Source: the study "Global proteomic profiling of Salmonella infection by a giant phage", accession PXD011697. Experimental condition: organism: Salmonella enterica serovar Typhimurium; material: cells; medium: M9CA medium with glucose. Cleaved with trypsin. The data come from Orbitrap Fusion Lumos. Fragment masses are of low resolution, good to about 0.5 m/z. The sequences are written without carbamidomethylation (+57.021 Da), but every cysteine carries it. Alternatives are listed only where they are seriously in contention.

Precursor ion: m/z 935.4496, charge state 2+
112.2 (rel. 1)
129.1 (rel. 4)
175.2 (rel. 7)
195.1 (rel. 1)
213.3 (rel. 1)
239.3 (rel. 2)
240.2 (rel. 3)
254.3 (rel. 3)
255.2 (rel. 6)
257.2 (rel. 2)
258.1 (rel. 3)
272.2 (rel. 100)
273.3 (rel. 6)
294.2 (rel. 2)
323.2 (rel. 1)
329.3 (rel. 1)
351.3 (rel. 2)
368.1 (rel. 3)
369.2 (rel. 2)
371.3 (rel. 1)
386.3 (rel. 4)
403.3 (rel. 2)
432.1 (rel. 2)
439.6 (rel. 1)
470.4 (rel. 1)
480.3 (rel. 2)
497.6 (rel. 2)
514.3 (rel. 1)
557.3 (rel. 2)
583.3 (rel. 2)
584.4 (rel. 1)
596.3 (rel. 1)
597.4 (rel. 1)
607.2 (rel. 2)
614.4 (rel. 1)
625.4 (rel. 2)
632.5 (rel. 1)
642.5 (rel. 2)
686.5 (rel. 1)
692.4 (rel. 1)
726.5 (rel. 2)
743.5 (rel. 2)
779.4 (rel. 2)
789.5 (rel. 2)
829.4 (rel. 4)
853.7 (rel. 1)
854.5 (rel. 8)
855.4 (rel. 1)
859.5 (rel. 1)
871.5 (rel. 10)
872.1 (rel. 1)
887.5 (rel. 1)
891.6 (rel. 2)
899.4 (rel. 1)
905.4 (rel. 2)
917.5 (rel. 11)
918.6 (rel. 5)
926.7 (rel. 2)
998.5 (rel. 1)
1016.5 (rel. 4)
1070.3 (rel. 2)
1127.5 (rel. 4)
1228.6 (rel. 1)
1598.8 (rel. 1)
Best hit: KQEQQTGSEPAEAVDPR, probability 0.99
PTMs: none | Formula: C76H124N24O31 | Matched intensity: 64% | Bond coverage: 9 of 16 | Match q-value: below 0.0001 | Observed mass: 1868.885 Da | Order not shown by the fragments: G7-E9, P10-E12, A13-D15
Identified fragments: [(175.2, "y1"), (272.2, "y2"), (557.3, "y5"), (854.5, "y8"), (1127.5, "y11"), (871.5, "y16^2"), (257.2, "b2"), (386.3, "b3"), (642.5, "b5"), (743.5, "b6"), (1016.5, "b9"), (1598.8, "b15"), (254.3, "y2-H2O"), (255.2, "y2-NH3"), (239.3, "b2-H2O"), (240.2, "b2-NH3"), (368.1, "b3-H2O"), (855.4, "y8 iso1")]